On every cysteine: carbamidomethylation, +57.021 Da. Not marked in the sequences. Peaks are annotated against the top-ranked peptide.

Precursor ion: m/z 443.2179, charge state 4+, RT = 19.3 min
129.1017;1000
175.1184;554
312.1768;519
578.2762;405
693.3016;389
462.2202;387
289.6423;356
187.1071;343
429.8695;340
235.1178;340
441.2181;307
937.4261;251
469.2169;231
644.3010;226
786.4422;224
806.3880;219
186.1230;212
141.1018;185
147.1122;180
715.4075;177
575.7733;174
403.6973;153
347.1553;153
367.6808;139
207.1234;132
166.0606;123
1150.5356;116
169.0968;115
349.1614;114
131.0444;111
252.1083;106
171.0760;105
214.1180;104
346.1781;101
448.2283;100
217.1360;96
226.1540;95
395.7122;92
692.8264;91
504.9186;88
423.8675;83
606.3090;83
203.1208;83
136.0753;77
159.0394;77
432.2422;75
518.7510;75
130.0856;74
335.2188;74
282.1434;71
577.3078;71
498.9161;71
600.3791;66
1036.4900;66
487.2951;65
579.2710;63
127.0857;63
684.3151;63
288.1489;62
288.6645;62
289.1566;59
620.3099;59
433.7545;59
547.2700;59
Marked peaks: 175.1184 (y1), 312.1768 (y2), 578.2762 (y4), 693.3016 (y5), 462.2202 (y11 3+), 289.6423 (y4 2+), 429.8695 (y10 3+), 235.1178 (int. PH), 441.2181 (y3), 937.4261 (y7), 469.2169 (y7 2+), 644.3010 (y10 2+), 806.3880 (y6), 186.1230 (int. NV-CO), 575.7733 (y9 2+), 403.6973 (y6 2+), 347.1553 (y5 2+), 367.6808 (b6 2+), 207.1234 (int. PH-CO), 1150.5356 (y9), 349.1614 (int. PHN), 131.0444 (a1), 252.1083 (int. HN), 214.1180 (int. NV), 448.2283 (int. PHNV), 226.1540 (int. KP), 692.8264 (y11 2+), 504.9186 (y12 3+), 159.0394 (b1), 518.7510 (y8 2+), 1036.4900 (y8), 579.2710 (int. PHNVM), 684.3151 (y11-NH3 2+), 620.3099 (b5)
Top hit: [+43.0058]-DVKPHNVMIDHEHR
Confidence: high
Other possibilities: none found
Formula: C74H116N26O23S; Precursor error: -0.1 ppm

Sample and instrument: In terms of species, the sample is from Homo sapiens. Conditions of this sample: clinical group: histologically normal; time: fetal; material: testis; extract: basic reversed-phase peptide fractionation; method: basic reversed-phase fractionation, LTQ Orbitrap Elite; fraction: 28. The peptides result from digestion with trypsin. The method of fragmentation was HCD.